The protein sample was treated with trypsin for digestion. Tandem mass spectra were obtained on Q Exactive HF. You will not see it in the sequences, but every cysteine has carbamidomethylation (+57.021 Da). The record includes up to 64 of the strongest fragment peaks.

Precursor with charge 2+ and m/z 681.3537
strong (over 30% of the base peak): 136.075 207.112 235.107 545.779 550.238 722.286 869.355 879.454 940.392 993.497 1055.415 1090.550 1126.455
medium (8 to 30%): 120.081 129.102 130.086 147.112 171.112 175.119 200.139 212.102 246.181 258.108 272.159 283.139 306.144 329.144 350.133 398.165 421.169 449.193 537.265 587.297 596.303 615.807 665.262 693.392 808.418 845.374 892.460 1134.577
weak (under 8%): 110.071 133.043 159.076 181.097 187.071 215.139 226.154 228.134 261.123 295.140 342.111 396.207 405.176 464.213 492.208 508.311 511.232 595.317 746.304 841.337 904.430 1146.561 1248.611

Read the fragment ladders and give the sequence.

The precursor m/z of 681.3537 at charge 2+ translates to a neutral mass of 1360.693 Da.

y ions read from the C-terminal end; the starting point is water plus a proton (19.018):
y1 147.112: +128.094 = K
y2 246.181: +99.069 = V
y4 508.311: +262.130 = a gap that may be V + Y (this step gives no order)
y6 693.392: +185.081 = a gap that may be A + N, or G + Q (this step gives no order)
y7 808.418: +115.026 = D
y8 879.454: +71.036 = A
y9 993.497: +114.043 = N
y10 1090.550: +97.053 = P
y12 1248.611: +158.061 = a gap that may be A + S, or G + T (this step gives no order)
From the final y ion to the full peptide (MH+): 113.09 = L/I

b ions: N-terminus first, starting mass one proton (1.007):
b2 171.112: +170.105 = a gap that may be A + V, or G + L/I (this step gives no order)
b3 272.159: +101.047 = T

b 171.112 plus y 1248.611 differs from the neutral mass plus two protons by 57.02 = G

From these steps alone: LGTPNAD[185.081 Da][262.130 Da]VK. L is written for L/I.

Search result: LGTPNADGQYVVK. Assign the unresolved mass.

185.081 Da is GQ, whose residues add up to 185.080.
262.130 Da is YV, whose residues add up to 262.132.
The peptide's calculated mass is 1360.699 Da.

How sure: 99%
Peak annotations:
m/z 129.102: y1-H2O
m/z 130.086: y1-NH3
m/z 136.075: immonium Y
m/z 147.112: y1
m/z 171.112: b2
m/z 246.181: y2
m/z 272.159: b3
m/z 283.139: int. PNA
m/z 398.165: int. PNAD
m/z 508.311: y4
m/z 537.265: b6-NH3
m/z 545.779: y10++
m/z 587.297: y11-H2O++
m/z 596.303: y11++
m/z 615.807: y12-H2O++
m/z 693.392: y6
m/z 808.418: y7
m/z 879.454: y8
m/z 993.497: y9
m/z 1090.550: y10
m/z 1248.611: y12